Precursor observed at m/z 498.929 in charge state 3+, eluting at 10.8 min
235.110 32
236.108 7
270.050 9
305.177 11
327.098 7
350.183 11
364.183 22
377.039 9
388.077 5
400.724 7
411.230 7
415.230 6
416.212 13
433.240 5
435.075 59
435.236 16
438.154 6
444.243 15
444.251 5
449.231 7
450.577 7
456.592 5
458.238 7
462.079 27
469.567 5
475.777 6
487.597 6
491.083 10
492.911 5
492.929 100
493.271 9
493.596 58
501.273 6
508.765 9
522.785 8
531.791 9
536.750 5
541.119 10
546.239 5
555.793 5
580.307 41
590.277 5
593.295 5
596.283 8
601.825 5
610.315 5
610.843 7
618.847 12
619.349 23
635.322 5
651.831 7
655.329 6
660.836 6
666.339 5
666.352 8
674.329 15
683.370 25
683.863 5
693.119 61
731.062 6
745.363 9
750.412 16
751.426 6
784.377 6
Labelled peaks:
y_3	305.177
b_6-H2O²⁺	364.183
y_8²⁺	411.230
y_4-H2O	415.230
y_4-NH3	416.212
y_4	433.240
b_8-H2O²⁺	449.231
b_8²⁺	458.238
precursor-H2O³⁺	492.929
b_4	546.239
y_5	580.307
y_11²⁺	618.847
b_5	674.329
y_12²⁺	683.370
b_6	745.363
y_7	750.412
b_7-H2O	784.377
Rank 1: EEMRKAGIFQSAK (very strong)
Modifications: none | Formula: C64H107N19O20S | Theoretical neutral mass: 1493.7660 Da | Matched intensity: 36% | Bond coverage: 8 of 12 | Species: Mus musculus | Neutral mass: 1493.765 Da | Order not shown by the fragments: M3-R4, G7-I8, S11-K13

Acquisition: Sample origin: Mus musculus. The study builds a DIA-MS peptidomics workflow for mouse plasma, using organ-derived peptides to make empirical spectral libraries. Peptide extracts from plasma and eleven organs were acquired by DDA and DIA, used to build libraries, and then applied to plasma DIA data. Sample conditions: material: kidney; extract: endogenous peptide extract. The samples were not digested with a protease. The peptides were measured on timsTOF HT.